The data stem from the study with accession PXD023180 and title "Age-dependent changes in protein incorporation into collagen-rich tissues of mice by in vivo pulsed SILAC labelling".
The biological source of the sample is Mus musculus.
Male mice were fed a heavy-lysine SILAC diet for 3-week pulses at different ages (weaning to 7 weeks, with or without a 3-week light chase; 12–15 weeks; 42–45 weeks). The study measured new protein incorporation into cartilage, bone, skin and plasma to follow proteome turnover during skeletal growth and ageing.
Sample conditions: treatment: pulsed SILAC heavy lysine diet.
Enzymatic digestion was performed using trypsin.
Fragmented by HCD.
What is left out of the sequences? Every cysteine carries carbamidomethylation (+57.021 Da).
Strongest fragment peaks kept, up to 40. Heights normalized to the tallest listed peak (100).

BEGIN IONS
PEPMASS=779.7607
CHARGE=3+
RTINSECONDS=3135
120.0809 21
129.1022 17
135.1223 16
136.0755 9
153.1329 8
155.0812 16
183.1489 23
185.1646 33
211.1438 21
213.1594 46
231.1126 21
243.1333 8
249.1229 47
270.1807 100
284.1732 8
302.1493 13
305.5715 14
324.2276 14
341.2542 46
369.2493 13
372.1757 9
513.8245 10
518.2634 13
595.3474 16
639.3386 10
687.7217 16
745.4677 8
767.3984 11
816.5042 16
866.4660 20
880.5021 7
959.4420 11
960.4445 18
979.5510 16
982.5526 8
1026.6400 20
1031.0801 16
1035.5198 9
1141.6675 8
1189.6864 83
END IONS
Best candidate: EFPGFLENQK[+6.0201]DPLAVDK[+6.0201]IMK[+6.0201]
Certainty: highly likely
PTMs: a heavy SILAC label on K10, a heavy SILAC label on K17 and a heavy SILAC label on K20; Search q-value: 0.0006; Organism: Mus musculus
Peak labels:
120.08 F immonium
135.12 y1-H2O
153.13 y1
249.12 a2
284.17 y2
302.15 internal FPG
513.82 y9²⁺
687.72 y18³⁺
745.47 y6
816.50 y7
880.50 y15²⁺
982.55 y17²⁺
1026.64 y9
1031.08 y18²⁺
1141.67 y10